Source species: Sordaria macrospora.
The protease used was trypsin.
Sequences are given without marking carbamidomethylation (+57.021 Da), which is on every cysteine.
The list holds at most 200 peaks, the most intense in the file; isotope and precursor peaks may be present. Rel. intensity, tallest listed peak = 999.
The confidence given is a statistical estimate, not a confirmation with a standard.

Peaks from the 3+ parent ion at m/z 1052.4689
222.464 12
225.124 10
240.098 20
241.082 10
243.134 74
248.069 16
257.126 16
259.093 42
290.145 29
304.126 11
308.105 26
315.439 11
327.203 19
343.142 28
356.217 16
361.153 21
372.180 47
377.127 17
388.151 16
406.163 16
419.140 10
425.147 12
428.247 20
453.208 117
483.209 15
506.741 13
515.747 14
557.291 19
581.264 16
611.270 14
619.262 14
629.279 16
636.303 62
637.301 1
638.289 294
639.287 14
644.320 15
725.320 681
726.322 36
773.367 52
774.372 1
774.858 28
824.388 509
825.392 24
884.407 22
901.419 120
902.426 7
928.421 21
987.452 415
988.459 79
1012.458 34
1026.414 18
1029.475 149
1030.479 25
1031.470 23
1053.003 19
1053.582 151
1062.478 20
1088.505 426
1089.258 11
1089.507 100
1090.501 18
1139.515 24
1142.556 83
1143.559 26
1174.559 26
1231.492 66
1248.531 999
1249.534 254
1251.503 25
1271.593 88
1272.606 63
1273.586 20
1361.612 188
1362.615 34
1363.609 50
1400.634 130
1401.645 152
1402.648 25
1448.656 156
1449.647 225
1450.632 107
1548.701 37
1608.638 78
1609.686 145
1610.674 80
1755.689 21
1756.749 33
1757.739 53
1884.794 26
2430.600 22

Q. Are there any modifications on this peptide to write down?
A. None to report.

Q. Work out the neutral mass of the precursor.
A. 3154.385 Da; that is (m/z − 1.00728) times 3.

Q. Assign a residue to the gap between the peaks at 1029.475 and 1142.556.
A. Taking the difference yields 113.081, in agreement with leucine or isoleucine (L/I), residue mass 113.084.

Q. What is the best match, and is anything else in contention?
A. TPTKESEQQLEEFCSICTYVSGQYDR
Confidence in the match: 99%

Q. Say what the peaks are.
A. 290.145 y2 +DR, 453.208 y3 +Y, 581.264 y4 +Q, 638.289 y5 +G, 725.320 y6 +S, 824.388 y7 +V, 987.452 y8 +Y, 1088.505 y9 +T, 1248.531 y10 +C, 1361.612 y11 +I, 1448.656 y12 +S, 1884.794 y15 +EFC, 428.247 b4, 557.291 b5 +E, 644.320 b6 +S, 773.367 b7 +E, 901.419 b8 +Q, 1029.475 b9 +Q, 1142.556 b10 +L, 1271.593 b11 +E, 636.303 b11^2, 1400.634 b12 +E, 1231.492 y10-NH3, 884.407 b8-NH3, 1012.458 b9-NH3, 506.741 b9-NH3^2, 225.124 LE-H2O internal, 241.082 EE-H2O internal, 243.134 LE internal, 248.069 CS internal, 257.126 QQ internal, 259.093 EE internal, 308.105 FC internal, 327.203 PTK internal, 343.142 CSI-H2O internal, 361.153 CSI internal, 388.151 EEF-H2O internal, 406.163 EEF internal, 425.147 CTY internal, 639.287 y5 M+1, 726.322 y6 M+1, 774.372 b7 M+1, 825.392 y7 M+1, 902.426 b8 M+1, 988.459 y8 M+1, 1030.479 b9 M+1, 1089.507 y9 M+1, 1090.501 y9 M+2, 1143.559 b10 M+1, 1249.534 y10 M+1, 1272.606 b11 M+1, 1362.615 y11 M+1, 1363.609 y11 M+2, 1401.645 b12 M+1, 1402.648 b12 M+2, 1449.647 y12 M+1

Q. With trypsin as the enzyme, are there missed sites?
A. Missed sites: 1, after K4.

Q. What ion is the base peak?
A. m/z 1248.531 is assigned as y10, that is, the last 10 residues (CTYVSGQYDR), charge 1+.